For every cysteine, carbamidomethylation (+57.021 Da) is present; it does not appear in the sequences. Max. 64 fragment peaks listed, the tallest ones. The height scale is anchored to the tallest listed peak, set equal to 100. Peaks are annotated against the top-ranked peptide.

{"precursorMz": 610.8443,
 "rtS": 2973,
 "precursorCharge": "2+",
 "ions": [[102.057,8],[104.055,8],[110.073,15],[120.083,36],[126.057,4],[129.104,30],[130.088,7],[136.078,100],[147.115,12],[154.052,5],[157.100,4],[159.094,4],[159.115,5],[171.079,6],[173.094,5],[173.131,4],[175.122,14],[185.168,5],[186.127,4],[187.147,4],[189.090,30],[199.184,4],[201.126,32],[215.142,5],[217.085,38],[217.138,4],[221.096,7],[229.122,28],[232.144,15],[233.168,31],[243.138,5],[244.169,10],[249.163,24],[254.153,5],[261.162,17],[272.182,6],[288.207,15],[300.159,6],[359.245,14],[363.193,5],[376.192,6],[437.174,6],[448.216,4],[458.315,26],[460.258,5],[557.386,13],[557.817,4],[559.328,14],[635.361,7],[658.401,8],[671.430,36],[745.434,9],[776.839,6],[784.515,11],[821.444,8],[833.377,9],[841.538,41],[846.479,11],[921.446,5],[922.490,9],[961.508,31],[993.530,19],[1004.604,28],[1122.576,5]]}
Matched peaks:
175.122: y_1
288.207: y_2
359.245: y_3
458.315: y_4
557.386: y_5
671.430: y_6
784.515: y_7
841.538: y_8
1004.604: y_9
217.085: b_2
437.174: b_4
189.090: a_2
221.096: internal YG
102.057: imm(E)
136.078: imm(Y)
Likeliest peptide: SEYGLNVVAIR
P(correct): 99%
Mods: none; Calculated mass: 1219.6561 Da; Intensity explained: 43%; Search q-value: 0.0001; Source protein: Potassium uptake protein (ktrC, A0A1D2LBG0); Protein positions: 177-187; Order not fixed by the main ion series: S1-E2
Probably mixed in: VEATWNFINK (2+), giving y_1 147.115, b_2 229.122, y_2 261.162, b_3 300.159, y_5 635.361, y_6 821.444, y_7 922.490, y_8 993.530, y_9 1122.576

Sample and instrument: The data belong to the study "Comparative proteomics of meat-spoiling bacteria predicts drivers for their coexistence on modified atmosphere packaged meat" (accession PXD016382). Conditions of this sample: material: bacterial cells; medium: meat simulation medium; time: exponential growth phase. The peptides result from digestion with trypsin. Spectra from Q Exactive HF-X, fragmentation method HCD.